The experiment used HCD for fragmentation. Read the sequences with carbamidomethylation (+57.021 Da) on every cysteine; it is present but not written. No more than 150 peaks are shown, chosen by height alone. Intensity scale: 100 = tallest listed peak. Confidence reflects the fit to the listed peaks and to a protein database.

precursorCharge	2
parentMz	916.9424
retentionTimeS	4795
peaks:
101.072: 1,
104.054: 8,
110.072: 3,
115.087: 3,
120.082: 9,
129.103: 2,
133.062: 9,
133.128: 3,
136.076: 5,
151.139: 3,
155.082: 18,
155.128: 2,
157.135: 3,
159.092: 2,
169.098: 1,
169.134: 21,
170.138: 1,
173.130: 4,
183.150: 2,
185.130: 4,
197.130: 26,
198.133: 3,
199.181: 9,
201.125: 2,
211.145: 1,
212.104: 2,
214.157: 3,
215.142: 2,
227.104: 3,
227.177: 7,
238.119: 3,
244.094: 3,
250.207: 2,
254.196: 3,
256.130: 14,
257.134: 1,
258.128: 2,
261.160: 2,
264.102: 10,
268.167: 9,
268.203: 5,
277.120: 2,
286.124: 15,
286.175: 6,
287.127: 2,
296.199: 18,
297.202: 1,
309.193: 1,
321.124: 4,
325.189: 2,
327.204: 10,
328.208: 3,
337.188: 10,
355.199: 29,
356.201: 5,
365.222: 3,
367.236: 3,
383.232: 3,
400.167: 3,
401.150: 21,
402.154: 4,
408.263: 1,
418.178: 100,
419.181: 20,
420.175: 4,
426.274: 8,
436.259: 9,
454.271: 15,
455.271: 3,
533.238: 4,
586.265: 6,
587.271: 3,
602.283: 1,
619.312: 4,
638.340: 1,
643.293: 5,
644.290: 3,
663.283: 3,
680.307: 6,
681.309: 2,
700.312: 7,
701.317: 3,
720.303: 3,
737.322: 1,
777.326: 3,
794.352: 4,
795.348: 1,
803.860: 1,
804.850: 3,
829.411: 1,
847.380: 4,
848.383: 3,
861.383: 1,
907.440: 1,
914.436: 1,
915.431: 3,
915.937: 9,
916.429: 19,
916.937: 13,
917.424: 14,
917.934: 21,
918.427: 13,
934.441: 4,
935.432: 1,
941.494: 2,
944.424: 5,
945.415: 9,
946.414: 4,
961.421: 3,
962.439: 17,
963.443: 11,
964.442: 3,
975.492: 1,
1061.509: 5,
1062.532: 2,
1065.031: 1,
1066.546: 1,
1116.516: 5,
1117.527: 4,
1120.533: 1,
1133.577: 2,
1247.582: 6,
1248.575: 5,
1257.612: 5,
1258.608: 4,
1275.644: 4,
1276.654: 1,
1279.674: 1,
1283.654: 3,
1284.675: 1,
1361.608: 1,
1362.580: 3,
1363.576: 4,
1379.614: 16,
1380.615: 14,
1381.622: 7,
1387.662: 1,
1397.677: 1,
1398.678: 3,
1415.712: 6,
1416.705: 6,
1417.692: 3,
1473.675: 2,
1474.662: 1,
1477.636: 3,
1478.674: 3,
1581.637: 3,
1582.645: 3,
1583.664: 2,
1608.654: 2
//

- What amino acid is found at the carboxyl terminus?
  N, that is, asparagine.

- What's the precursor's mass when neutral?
  1831.870 Da, i.e. (m/z − 1.00728) × 2.

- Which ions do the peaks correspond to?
  y1	133.062
y2	264.102
y3	321.124
y4	418.178
y6	586.265
y7	643.293
y8	700.312
y9	847.380
y10	961.421
y14	1379.614
y15	1478.674
b3	256.130
b4	355.199
b5	454.271
b11	1133.577
b15	1415.712
y4-H2O	400.167
y4-NH3	401.150
y14-H2O	1361.608
y14-NH3	1362.580
b3-H2O	238.119
b4-H2O	337.188
b5-H2O	436.259
b15-H2O	1397.677
b15-NH3	1398.678
a4	327.204
a5	426.274
precursor²⁺	916.937
internal GP	155.082
internal AP	169.098
internal PV-CO	169.134
internal PV	197.130
internal GGP	212.104
internal APV	268.167
internal PGM	286.124
internal PVV	296.199
internal APVV	367.236
internal VVPS	383.232
internal PSSFN	533.238
internal PSSFNF	680.307
M immonium	104.054
F immonium	120.082
internal PV-CO iso1	170.138
internal PV iso1	198.133
b3 iso1	257.134
internal PGM iso1	287.127
internal PVV iso1	297.202
a4 iso1	328.208
b4 iso1	356.201
y4-NH3 iso1	402.154
y4 iso1	419.181
b5 iso1	455.271
y6 iso1	587.271
internal PSSFNF iso1	681.309
y8 iso1	701.317
y9 iso1	848.383
y14-NH3 iso1	1363.576
y14 iso1	1380.615
y14 iso2	1381.622
b15 iso1	1416.705

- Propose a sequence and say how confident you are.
  SAPVVPSSFNFGGPAPGMN
Estimated probability: 99%

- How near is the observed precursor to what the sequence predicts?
  The calculated m/z is 916.9354, so the error is +7.6 ppm.